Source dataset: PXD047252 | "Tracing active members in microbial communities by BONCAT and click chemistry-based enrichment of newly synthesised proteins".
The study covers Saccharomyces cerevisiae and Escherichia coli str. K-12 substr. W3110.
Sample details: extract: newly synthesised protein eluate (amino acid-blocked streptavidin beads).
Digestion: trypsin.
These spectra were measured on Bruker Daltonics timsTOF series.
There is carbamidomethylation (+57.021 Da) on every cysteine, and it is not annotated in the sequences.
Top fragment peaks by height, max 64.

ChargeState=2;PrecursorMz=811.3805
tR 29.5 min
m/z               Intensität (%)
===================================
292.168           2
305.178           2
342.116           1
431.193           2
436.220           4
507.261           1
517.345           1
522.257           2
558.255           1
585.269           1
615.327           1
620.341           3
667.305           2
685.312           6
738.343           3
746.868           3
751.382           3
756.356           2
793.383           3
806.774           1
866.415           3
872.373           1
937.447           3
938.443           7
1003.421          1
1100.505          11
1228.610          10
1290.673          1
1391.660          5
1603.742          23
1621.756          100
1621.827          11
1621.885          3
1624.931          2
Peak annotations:
y3 305.178
internal ADML 431.193
y4 436.220
y5 507.261
b4 522.257
b9²⁺ 558.255
b10-NH3²⁺ 585.269
y6 620.341
b5-H2O 667.305
b5 685.312
b13²⁺ 738.343
y13²⁺ 746.868
y7 751.382
b6 756.356
y8 866.415
y9 937.447
y10 1100.505
y11 1228.610
y12 1391.660
precursor 1621.756
Top candidate: ETYKYADMLAMSAK - 99%
Chemical formula: C71H112N16O23S2; Theoretical neutral mass: 1620.7528 Da; Matched intensity: 74%; Bond coverage: 12 of 13; From protein: Tryptophanase (tnaA, Q8XB34); Residues: 256-269; Measured neutral mass: 1620.746 Da